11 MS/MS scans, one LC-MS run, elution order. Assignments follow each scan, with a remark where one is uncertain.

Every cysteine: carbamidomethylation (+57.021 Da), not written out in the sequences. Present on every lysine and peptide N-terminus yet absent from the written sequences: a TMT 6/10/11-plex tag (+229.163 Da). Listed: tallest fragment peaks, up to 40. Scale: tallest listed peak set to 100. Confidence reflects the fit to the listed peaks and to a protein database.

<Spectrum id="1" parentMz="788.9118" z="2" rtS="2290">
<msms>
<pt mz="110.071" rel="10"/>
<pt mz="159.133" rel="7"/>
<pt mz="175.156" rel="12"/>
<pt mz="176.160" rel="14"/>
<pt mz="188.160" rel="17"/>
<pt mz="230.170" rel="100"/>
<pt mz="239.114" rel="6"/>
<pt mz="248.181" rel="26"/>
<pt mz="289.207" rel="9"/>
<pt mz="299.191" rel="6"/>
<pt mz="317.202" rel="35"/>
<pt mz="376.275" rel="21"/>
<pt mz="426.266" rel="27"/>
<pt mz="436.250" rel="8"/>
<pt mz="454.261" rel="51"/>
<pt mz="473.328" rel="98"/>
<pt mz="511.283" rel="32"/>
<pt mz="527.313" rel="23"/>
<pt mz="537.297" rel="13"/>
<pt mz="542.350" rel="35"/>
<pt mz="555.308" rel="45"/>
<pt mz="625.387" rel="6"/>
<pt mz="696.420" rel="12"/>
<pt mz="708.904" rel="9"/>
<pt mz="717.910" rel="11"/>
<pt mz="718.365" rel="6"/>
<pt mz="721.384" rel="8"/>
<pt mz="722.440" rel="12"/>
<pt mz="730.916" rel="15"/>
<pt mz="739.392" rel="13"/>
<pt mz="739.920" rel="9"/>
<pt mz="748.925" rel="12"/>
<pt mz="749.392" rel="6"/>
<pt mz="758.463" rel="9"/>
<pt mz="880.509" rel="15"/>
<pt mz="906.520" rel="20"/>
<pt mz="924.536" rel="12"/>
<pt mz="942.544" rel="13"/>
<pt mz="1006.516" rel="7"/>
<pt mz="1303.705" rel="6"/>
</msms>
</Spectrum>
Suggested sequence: SHTPSPTS(+79.97)PK
ID confidence: 90%
Other candidates: none close
Elemental formula: C60[13C]8H112N15[15N]2O23P; Matched intensity: 67%; Bonds covered: 6 of 9
Labelled peaks: 110.07 (H immonium), 230.17 (tag ion), 239.11 (int(HT)), 289.21 (a1+), 317.20 (b1+), 376.28 (y1+), 426.27 (a2+), 436.25 (b2-H2O+), 454.26 (b2+), 473.33 (y2+), 527.31 (a3+), 537.30 (b3-H2O+), 542.35 (y3-H3PO4+), 555.31 (b3+), 721.38 (b5-H2O+), 739.39 (b5+), 739.92 (parent-H3PO4++), 924.54 (y7-H3PO4+), 1006.52 (b8-H3PO4+)

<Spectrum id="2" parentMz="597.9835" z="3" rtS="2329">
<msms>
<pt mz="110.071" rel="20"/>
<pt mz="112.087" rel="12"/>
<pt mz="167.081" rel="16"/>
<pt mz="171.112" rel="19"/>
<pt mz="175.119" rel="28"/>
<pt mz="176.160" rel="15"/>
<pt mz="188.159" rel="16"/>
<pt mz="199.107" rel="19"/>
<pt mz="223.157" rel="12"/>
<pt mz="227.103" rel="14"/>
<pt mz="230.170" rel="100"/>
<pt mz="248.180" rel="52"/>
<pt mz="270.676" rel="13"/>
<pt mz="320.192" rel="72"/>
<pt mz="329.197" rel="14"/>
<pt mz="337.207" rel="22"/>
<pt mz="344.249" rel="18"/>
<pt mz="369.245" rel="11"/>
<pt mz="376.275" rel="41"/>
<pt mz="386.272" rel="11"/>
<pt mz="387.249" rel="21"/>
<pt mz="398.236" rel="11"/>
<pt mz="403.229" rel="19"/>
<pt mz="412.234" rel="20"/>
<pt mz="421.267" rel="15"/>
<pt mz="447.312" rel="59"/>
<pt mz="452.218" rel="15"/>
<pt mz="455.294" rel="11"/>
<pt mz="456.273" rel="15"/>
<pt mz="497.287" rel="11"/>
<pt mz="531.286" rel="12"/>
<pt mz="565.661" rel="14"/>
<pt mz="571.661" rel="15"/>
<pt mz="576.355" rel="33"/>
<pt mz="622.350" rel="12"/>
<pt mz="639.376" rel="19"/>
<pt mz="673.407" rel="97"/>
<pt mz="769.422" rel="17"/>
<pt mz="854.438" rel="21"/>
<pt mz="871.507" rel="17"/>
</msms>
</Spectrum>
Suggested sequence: RSPS(+79.97)PSPTPEAK
ID confidence: 75%
Other candidates: RS(+79.97)PSPSPTPEAK (10%); RSPSPS(+79.97)PTPEAK (10%)
Positional isomers that this scan does not fully resolve.
Labelled peaks (top candidate): 112.09 (R-NH3 immonium), 171.11 (int(PT-CO)), 199.11 (int(PT)), 227.10 (int(PE)), 230.17 (tag ion), 320.19 (b4-H3PO4++), 337.21 (y4++), 376.28 (y1+), 386.27 (b1+), 412.23 (b6-H3PO4++), 447.31 (y2+), 452.22 (b6-H2O++), 455.29 (b2-H2O+), 456.27 (b2-NH3+), 576.36 (y3+), 639.38 (b4-H3PO4+), 673.41 (y4+), 871.51 (y6+)

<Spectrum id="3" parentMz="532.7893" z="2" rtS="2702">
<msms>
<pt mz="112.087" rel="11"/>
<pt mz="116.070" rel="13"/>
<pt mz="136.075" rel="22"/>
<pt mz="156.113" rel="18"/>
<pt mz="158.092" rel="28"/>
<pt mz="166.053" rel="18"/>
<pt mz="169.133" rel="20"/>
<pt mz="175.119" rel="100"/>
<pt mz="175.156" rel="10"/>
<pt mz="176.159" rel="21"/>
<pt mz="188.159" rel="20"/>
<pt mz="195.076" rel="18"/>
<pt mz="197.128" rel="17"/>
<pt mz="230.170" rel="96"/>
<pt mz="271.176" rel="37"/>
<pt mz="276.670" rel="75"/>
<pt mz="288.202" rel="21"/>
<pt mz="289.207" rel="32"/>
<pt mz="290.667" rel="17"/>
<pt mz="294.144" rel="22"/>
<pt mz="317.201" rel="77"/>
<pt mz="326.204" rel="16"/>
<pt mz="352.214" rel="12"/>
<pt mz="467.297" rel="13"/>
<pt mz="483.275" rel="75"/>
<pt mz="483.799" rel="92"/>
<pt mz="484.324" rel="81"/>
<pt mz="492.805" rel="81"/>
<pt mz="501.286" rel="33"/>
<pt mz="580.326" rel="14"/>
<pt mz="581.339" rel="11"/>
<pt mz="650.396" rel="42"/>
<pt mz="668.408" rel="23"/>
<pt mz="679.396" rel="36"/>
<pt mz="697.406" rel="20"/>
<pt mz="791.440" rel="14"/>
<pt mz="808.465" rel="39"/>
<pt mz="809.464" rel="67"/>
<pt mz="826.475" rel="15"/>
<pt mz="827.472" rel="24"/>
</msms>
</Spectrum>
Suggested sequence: SPS(+79.97)PVLR
ID confidence: 98%
Other candidates: none close
Elemental formula: C41[13C]4H79N11[15N]O15P; Matched intensity: 57%; Bonds covered: 4 of 6
Labelled peaks: 112.09 (R-NH3 immonium), 158.09 (y1-NH3+), 169.13 (int(PV-CO)), 175.12 (y1+), 197.13 (int(PV)), 230.17 (tag ion), 271.18 (y2-NH3+), 288.20 (y2+), 289.21 (a1+), 317.20 (b1+), 467.30 (y4-NH3+), 483.28 (b3-H3PO4+), 483.80 (parent-H3PO4++), 484.32 (y4+), 580.33 (b4-H3PO4+), 650.40 (y6-H3PO4+), 679.40 (b5-H3PO4+)

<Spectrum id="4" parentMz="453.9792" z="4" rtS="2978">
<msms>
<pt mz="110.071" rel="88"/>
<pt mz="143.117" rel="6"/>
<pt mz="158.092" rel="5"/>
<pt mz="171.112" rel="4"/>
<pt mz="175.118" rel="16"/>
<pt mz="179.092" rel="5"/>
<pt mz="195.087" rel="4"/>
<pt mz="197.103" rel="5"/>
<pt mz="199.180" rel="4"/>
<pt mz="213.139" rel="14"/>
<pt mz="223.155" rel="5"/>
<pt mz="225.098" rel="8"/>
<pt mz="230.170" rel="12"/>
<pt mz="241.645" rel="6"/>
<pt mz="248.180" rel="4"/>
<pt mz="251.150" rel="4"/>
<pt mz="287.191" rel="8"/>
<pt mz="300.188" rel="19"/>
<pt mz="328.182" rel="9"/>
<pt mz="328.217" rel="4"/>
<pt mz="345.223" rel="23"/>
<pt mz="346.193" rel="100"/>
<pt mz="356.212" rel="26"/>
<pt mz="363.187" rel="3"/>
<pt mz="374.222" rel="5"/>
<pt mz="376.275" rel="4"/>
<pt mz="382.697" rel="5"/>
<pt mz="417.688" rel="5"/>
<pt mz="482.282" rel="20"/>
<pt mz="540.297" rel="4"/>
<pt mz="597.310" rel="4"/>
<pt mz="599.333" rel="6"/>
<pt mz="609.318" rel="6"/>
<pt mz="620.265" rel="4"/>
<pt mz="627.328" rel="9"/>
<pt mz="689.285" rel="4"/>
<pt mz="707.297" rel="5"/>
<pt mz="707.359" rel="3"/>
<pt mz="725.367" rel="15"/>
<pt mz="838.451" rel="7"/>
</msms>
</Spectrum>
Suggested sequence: GS(+79.97)PSSHLLGADHGLR
ID confidence: 60%
Other candidates: GSPS(+79.97)SHLLGADHGLR (30%); GSPSS(+79.97)HLLGADHGLR (5%)
Positional isomers that this scan does not fully resolve.
Labelled peaks (top candidate): 110.07 (H immonium), 143.12 (int(LG-CO)), 158.09 (y1-NH3+), 171.11 (int(LG)), 175.12 (y1+), 195.09 (int(HG)), 197.10 (int(SH-CO)), 223.16 (int(HL-CO)), 225.10 (int(SH)), 230.17 (tag ion), 241.65 (y4++), 251.15 (int(HL)), 287.19 (b1+), 345.22 (y3+), 356.21 (b2-H3PO4+), 363.19 (y7++), 382.70 (b6-H3PO4++), 482.28 (y4+), 540.30 (b4-H3PO4+), 597.31 (y5+), 620.27 (b4-H2O+), 627.33 (b5-H3PO4+), 707.30 (b5-H2O+), 707.36 (y7-H2O+), 725.37 (y7+), 838.45 (y8+)

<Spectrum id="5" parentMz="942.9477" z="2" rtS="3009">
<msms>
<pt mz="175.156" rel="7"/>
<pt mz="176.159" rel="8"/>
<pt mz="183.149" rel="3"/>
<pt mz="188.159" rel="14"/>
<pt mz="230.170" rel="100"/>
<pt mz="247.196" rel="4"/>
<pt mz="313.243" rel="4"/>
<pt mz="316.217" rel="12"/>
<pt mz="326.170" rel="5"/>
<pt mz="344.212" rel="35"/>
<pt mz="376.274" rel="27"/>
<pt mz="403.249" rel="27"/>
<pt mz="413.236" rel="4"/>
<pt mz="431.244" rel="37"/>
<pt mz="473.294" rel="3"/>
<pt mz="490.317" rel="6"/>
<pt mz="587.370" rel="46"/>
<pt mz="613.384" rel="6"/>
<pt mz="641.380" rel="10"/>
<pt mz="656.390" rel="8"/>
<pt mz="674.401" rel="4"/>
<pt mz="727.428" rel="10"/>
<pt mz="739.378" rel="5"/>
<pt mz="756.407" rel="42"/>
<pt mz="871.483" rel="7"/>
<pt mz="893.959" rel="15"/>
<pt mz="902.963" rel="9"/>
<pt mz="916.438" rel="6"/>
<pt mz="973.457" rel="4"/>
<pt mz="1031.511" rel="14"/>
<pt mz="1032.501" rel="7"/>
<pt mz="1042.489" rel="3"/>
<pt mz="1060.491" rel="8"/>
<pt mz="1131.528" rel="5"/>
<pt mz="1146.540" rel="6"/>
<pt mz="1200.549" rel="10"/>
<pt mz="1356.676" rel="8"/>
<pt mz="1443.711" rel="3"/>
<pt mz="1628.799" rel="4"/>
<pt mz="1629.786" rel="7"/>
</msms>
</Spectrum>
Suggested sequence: NSPLDCGSAS(+79.97)PNK
ID confidence: 99%
Other candidates: none close
Elemental formula: C69[13C]8H128N19[15N]2O29PS; Matched intensity: 88%; Bonds covered: 11 of 12
Labelled peaks: 230.17 (tag ion), 316.22 (a1+), 326.17 (int(PLD)), 344.21 (b1+), 376.27 (y1+), 403.25 (a2+), 413.24 (b2-H2O+), 431.24 (b2+), 473.29 (y2-NH3+), 490.32 (y2+), 587.37 (y3+), 613.38 (a4+), 641.38 (b4+), 656.39 (y4-H3PO4+), 727.43 (y5-H3PO4+), 739.38 (b5-NH3+), 756.41 (b5+), 871.48 (y7-H3PO4+), 893.96 (parent-H3PO4++), 916.44 (b6+), 973.46 (b7+), 1031.51 (y8-H3PO4+), 1032.50 (a8+), 1042.49 (b8-H2O+), 1060.49 (b8+), 1131.53 (b9+), 1146.54 (y9-H3PO4+), 1200.55 (b10-H3PO4+), 1356.68 (y11-H3PO4+), 1443.71 (y12-H3PO4+)

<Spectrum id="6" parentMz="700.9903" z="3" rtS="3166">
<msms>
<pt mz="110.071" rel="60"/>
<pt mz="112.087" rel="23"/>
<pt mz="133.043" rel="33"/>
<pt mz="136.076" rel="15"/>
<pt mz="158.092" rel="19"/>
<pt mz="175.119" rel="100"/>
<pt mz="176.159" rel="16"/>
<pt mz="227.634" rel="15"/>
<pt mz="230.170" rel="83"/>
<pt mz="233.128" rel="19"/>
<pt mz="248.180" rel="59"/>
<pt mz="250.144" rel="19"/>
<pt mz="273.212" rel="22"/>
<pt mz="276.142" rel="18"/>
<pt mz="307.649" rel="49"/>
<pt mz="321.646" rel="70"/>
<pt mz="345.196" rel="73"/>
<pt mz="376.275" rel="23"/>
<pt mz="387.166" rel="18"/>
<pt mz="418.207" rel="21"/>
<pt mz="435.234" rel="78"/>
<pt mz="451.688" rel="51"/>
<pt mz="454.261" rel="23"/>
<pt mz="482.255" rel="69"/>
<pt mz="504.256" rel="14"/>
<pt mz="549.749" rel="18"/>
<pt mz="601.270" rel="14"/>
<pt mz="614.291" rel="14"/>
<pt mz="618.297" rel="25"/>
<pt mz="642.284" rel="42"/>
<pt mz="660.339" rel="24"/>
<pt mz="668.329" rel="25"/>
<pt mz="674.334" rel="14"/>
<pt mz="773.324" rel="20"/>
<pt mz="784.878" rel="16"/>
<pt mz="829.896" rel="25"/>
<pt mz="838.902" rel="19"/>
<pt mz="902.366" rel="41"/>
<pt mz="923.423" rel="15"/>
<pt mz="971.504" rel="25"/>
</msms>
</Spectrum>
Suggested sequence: DHCMEITIRNS(+79.97)PYR
ID confidence: 98%
Other candidates: none close
Elemental formula: C82[13C]4H139N25[15N]O29PS2; Matched intensity: 74%; Bonds covered: 7 of 13
Labelled peaks: 110.07 (H immonium), 112.09 (R-NH3 immonium), 133.04 (C(cam) immonium), 136.08 (Y immonium), 158.09 (y1-NH3+), 175.12 (y1+), 230.17 (tag ion), 321.65 (b3++), 345.20 (b1+), 387.17 (b4++), 418.21 (y3-NH3+), 435.23 (y3+), 451.69 (b5++), 454.26 (a2+), 482.26 (b2+), 504.26 (y4-H3PO4+), 549.75 (b7-H2O++), 614.29 (a3+), 618.30 (y5-H3PO4+), 642.28 (b3+), 668.33 (parent-H3PO4+++), 773.32 (b4+), 784.88 (b11-H3PO4++), 829.90 (y13-H3PO4++), 902.37 (b5+)

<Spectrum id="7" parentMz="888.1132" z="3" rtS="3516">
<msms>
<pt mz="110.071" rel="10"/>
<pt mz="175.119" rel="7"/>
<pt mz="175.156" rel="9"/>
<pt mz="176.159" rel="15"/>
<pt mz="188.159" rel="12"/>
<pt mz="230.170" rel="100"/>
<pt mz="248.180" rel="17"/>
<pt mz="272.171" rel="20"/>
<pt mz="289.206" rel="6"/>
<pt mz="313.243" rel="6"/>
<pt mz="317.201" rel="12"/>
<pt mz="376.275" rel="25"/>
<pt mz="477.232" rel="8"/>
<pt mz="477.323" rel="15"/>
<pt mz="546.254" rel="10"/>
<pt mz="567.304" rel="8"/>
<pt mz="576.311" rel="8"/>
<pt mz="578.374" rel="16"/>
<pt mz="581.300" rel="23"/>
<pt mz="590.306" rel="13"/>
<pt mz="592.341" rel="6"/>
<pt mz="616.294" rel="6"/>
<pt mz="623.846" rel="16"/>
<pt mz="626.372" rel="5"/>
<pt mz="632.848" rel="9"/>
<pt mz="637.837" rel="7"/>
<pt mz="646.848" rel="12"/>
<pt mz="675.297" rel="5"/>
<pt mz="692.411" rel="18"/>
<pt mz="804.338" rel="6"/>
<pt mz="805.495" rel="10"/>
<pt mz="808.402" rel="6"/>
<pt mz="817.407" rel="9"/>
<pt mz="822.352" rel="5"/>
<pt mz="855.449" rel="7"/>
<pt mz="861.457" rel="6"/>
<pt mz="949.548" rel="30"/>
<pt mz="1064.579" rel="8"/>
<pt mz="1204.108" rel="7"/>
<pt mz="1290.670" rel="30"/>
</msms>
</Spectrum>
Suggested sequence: SCS(+79.97)EEKIPEDGSLNTTK
ID confidence: 99%
Other candidates: none close
Elemental formula: C100[13C]12H188N24[15N]3O42PS; Matched intensity: 62%; Bonds covered: 10 of 16
Labelled peaks: 230.17 (tag ion), 289.21 (a1+), 317.20 (b1+), 376.28 (y1+), 477.23 (b2+), 477.32 (y2+), 546.25 (b3-H3PO4+), 578.37 (y3+), 581.30 (b6-H3PO4++), 637.84 (b7-H3PO4++), 675.30 (b4-H3PO4+), 692.41 (y4+), 804.34 (b5-H3PO4+), 805.50 (y5+), 808.40 (b10-H3PO4++), 855.45 (parent-H3PO4+++), 949.55 (y7+), 1064.58 (y8+), 1290.67 (y10+)

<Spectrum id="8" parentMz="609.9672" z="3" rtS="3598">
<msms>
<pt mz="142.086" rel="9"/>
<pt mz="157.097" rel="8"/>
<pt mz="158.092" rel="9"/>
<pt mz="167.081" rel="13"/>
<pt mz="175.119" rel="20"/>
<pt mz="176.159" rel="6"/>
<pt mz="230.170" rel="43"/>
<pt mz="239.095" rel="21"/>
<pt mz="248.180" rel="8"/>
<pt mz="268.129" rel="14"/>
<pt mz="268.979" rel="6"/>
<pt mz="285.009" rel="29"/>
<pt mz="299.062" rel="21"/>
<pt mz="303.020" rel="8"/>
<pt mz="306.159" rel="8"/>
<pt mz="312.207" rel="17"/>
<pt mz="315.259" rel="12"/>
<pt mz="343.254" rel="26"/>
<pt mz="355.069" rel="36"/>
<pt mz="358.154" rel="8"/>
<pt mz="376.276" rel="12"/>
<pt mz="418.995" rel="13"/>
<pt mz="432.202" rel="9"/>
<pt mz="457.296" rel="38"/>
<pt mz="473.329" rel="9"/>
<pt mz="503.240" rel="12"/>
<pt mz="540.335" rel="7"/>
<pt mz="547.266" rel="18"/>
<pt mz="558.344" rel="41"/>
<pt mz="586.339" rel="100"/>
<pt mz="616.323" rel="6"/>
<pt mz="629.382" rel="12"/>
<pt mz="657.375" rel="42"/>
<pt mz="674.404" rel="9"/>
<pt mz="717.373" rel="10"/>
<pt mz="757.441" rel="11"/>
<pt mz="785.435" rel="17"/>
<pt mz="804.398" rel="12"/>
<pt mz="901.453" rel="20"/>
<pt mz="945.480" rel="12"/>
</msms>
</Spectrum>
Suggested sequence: LNEAQPSTIATS(+79.97)MR
ID confidence: 50%
Other candidates: LNEAQPSTIAT(+79.97)SMR (35%); LNEAQPST(+79.97)IATSMR (5%); LNEAQPS(+79.97)TIATSMR (5%)
Positional isomers that this scan does not fully resolve.
Labelled peaks (top candidate): 158.09 (y1-NH3+), 175.12 (y1+), 230.17 (tag ion), 306.16 (y2+), 315.26 (a1+), 343.25 (b1+), 457.30 (b2+), 547.27 (y5-H3PO4+), 558.34 (a3+), 586.34 (b3+), 629.38 (a4+), 657.38 (b4+), 757.44 (a5+), 785.44 (b5+), 945.48 (y9-H3PO4+)

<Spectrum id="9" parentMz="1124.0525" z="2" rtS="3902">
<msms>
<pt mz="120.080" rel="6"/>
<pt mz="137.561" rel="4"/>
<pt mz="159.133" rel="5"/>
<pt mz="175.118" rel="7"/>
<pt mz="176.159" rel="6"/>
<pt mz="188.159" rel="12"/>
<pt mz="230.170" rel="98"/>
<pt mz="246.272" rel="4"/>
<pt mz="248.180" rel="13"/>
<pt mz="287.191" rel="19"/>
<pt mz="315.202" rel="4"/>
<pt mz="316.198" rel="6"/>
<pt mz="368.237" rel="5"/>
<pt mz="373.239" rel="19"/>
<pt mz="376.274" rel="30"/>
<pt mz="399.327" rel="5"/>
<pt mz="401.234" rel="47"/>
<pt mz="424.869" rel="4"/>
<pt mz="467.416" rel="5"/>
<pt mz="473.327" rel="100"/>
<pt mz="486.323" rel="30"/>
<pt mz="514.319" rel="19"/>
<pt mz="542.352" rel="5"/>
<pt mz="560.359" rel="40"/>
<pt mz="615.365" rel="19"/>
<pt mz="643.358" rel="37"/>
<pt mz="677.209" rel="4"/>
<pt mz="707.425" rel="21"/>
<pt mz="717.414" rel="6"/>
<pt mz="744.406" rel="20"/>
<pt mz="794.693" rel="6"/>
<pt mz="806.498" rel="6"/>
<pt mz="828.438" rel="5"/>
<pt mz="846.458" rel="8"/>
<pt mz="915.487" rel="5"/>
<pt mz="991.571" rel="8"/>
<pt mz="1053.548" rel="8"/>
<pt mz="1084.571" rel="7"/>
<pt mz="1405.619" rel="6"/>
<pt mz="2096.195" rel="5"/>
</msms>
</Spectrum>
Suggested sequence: GNIETT(+79.97)SEDGQVFSPK
ID confidence: 60%
Other candidates: GNIETTS(+79.97)EDGQVFSPK (35%)
Positional isomers that this scan does not fully resolve.
Labelled peaks (top candidate): 120.08 (F immonium), 230.17 (tag ion), 287.19 (b1+), 373.24 (a2+), 376.27 (y1+), 401.23 (b2+), 473.33 (y2+), 486.32 (a3+), 514.32 (b3+), 542.35 (y3-H2O+), 560.36 (y3+), 615.37 (a4+), 643.36 (b4+), 707.43 (y4+), 744.41 (b5+), 806.50 (y5+), 991.57 (y7+)

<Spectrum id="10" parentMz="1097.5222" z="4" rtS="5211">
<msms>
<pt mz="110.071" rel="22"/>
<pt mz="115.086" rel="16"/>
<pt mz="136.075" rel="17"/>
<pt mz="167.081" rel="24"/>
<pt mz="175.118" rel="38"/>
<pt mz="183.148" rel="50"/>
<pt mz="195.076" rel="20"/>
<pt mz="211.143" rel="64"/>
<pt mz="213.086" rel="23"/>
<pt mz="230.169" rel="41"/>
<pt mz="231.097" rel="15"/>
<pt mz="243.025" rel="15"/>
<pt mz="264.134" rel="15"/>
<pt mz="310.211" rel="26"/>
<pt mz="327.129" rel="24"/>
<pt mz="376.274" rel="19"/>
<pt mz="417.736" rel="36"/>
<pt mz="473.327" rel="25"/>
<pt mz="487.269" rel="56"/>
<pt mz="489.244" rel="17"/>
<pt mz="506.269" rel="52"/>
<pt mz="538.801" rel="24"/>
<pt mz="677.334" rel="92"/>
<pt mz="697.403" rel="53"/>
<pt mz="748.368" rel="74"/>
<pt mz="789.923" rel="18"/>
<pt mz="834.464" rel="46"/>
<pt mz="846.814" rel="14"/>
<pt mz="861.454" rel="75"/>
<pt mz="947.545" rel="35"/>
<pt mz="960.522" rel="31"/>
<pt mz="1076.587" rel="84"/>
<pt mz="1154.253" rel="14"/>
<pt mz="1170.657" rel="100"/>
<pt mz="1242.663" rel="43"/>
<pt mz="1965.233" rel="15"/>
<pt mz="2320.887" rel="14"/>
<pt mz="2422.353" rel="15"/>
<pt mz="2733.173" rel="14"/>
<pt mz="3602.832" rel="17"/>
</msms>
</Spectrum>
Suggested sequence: EQPLHLEPS(+79.97)PPAS(+79.97)PTQSPDNLTCTETPLVIAGNPAYR
ID confidence: 15%
Other candidates: EQPLHLEPS(+79.97)PPASPTQS(+79.97)PDNLTCTETPLVIAGNPAYR (15%); EQPLHLEPSPPAS(+79.97)PTQS(+79.97)PDNLTCTETPLVIAGNPAYR (10%); EQPLHLEPS(+79.97)PPASPTQSPDNLTCTET(+79.97)PLVIAGNPAYR (10%)
Positional isomers that this scan does not fully resolve.
Labelled peaks (top candidate): 110.07 (H immonium), 136.08 (Y immonium), 175.12 (y1+), 183.15 (int(PL-CO)), 211.14 (int(PL)), 213.09 (int(PD)), 230.17 (tag ion), 231.10 (int(TE)), 310.21 (int(PLV)), 327.13 (int(PDN)), 417.74 (b5++), 487.27 (b2+), 489.24 (y4-NH3+), 506.27 (y4+), 538.80 (b7++), 677.33 (y6+), 697.40 (b4+), 748.37 (y7+), 834.46 (b5+), 861.45 (y8+), 947.55 (b6+), 960.52 (y9+), 1076.59 (b7+), 1170.66 (y11+), 1242.66 (b9-H3PO4+)

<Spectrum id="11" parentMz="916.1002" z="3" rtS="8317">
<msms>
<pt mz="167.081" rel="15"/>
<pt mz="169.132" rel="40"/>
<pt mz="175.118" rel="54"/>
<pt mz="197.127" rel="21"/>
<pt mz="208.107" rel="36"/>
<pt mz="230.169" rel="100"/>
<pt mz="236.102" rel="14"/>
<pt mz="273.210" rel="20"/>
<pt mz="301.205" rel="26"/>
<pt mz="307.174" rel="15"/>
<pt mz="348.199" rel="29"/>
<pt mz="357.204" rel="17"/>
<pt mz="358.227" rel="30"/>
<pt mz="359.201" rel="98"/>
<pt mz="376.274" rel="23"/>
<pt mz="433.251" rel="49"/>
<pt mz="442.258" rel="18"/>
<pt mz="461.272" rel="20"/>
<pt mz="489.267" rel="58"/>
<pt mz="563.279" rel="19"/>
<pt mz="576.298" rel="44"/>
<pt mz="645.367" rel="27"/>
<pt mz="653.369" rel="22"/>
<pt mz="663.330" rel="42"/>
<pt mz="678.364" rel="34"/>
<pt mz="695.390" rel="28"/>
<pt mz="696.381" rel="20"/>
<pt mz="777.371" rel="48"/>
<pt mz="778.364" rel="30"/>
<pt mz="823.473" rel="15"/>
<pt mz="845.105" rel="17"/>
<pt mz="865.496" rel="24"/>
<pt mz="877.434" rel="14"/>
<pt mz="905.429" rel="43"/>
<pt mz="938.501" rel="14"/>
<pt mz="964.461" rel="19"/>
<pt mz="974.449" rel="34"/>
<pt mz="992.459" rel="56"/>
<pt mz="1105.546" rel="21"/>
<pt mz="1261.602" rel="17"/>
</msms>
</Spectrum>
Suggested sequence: AGMSSNQSISS(+79.97)PVLDAVPRT(+79.97)PSR
ID confidence: 80%
Other candidates: AGMSSNQSIS(+79.97)SPVLDAVPRT(+79.97)PSR (15%)
Positional isomers that this scan does not fully resolve.
Labelled peaks (top candidate): 169.13 (int(PV-CO)), 175.12 (y1+), 197.13 (int(PV)), 230.17 (tag ion), 273.21 (a1+), 301.21 (b1+), 348.20 (y6-H3PO4++), 358.23 (b2+), 359.20 (y3+), 433.25 (y8-H3PO4++), 461.27 (a3+), 489.27 (b3+), 576.30 (b4+), 645.37 (y12-H3PO4++), 663.33 (b5+), 695.39 (y6-H3PO4+), 777.37 (b6+), 865.50 (y8-H3PO4+), 877.43 (a7+), 905.43 (b7+), 964.46 (a8+), 974.45 (b8-H2O+), 992.46 (b8+), 1105.55 (b9+), 1261.60 (b11-H3PO4+)

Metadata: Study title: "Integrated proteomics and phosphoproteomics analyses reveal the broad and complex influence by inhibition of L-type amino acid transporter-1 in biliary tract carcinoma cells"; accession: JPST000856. The analysed material came from Homo sapiens. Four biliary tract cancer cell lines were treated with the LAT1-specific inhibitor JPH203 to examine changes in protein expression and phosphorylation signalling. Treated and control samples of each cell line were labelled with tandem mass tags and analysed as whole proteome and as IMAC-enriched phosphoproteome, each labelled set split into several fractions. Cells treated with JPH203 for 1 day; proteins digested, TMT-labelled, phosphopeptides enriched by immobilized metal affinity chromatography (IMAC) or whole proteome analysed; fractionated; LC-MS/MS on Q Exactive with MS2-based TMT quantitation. Experimental condition: strain: KKU-213; material: biliary tract cancer cells; extract: IMAC phosphopeptide enrichment. Digestion enzyme: trypsin. MS instrument: Q Exactive.